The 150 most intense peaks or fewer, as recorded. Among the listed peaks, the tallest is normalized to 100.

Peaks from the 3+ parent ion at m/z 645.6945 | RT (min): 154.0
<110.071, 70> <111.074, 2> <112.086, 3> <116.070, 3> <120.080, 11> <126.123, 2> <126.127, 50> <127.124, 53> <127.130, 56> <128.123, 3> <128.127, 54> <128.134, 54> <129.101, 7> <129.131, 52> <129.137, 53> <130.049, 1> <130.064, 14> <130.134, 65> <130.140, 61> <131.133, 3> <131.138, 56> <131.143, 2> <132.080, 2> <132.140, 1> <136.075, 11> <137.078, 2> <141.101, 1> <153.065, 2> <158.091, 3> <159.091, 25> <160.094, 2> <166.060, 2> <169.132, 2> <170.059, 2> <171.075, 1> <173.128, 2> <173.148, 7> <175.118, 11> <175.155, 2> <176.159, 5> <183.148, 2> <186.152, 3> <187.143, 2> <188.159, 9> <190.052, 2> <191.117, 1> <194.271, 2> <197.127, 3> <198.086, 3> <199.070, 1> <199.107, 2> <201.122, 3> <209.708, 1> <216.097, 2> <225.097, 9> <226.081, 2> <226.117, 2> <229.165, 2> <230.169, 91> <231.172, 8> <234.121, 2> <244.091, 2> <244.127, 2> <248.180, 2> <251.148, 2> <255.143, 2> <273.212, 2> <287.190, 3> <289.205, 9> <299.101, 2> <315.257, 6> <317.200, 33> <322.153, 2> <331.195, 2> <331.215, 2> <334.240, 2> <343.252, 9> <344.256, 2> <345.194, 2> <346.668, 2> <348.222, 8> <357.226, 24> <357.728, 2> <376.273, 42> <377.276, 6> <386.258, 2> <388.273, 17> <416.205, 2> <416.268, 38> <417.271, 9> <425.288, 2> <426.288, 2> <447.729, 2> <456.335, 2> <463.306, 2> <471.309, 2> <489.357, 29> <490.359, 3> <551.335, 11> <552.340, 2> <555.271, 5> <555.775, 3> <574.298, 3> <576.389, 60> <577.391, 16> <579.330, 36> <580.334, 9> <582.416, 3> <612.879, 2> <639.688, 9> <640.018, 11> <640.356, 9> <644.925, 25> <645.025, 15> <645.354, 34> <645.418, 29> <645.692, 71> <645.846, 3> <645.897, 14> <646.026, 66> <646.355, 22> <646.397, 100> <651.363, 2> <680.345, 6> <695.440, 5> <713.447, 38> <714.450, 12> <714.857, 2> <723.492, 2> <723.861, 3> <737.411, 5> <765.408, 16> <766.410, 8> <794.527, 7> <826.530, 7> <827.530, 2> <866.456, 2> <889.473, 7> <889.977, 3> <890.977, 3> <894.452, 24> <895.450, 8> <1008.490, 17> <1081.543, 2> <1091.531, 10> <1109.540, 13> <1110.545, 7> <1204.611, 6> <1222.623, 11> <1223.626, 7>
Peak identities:
* 376.273 = y1
* 489.357 = y2
* 576.389 = y3
* 713.447 = y4
* 357.226 = y4^2
* 826.530 = y5
* 317.200 = b1
* 416.268 = b2
* 579.330 = b3
* 765.408 = b4
* 894.452 = b5
* 1008.490 = b6
* 1109.540 = b7
* 1222.623 = b8
* 680.345 = b9^2
* 723.861 = b10^2
* 695.440 = y4-H2O
* 348.222 = y4-H2O^2
* 1091.531 = b7-H2O
* 1204.611 = b8-H2O
* 714.857 = b10-H2O^2
* 289.205 = a1
* 388.273 = a2
* 551.335 = a3
* 737.411 = a4
* 866.456 = a5
* 1081.543 = a7
* 639.688 = parent-H2O^3
* 645.692 = parent^3
* 173.128 = int(SL-CO)
* 198.086 = int(NT-H2O)
* 201.122 = int(SL)
* 216.097 = int(NT)
* 225.097 = int(HS)
* 226.081 = int(EN-H2O)
* 244.091 = int(EN)
* 251.148 = int(LH)
* 110.071 = imm. H
* 136.075 = imm. Y
* 159.091 = imm. W
* 230.169 = intact tag
* 126.123 = tag reporter
* 126.127 = tag reporter
* 127.124 = tag reporter
* 127.130 = tag reporter
* 128.123 = tag reporter
* 128.127 = tag reporter
* 128.134 = tag reporter
* 129.131 = tag reporter
* 129.137 = tag reporter
* 130.134 = tag reporter
* 130.140 = tag reporter
* 131.133 = tag reporter
* 131.138 = tag reporter
* 131.143 = tag reporter
* 111.074 = imm. H+i
* 132.140 = tag reporter+i
* 137.078 = imm. Y+i
* 160.094 = imm. W+i
* 231.172 = intact tag+i
* 357.728 = y4^2+i
* 377.276 = y1+i
* 417.271 = b2+i
* 490.359 = y2+i
* 552.340 = a3+i
* 577.391 = y3+i
* 580.334 = b3+i
* 640.018 = parent-H2O^3+i
* 640.356 = parent-H2O^3+2i
* 646.026 = parent^3+i
* 646.355 = parent^3+2i
* 714.450 = y4+i
* 766.410 = b4+i
* 827.530 = y5+i
* 895.450 = b5+i
* 1110.545 = b7+i
* 1223.626 = b8+i
Putative peptide: (tmt)-SVYWENTLHSLK(tmt) (99%)
Intensity explained: 78% | Observed mass: 1934.062 Da

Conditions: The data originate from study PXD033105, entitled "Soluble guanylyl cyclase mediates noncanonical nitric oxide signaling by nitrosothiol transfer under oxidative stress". Organisms in this study: Mus musculus and Rattus norvegicus. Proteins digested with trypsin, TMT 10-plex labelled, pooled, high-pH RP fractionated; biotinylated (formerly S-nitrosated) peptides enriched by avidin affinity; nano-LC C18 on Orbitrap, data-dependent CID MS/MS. Digestion protease: trypsin. The instrument in this experiment was Q Exactive HF.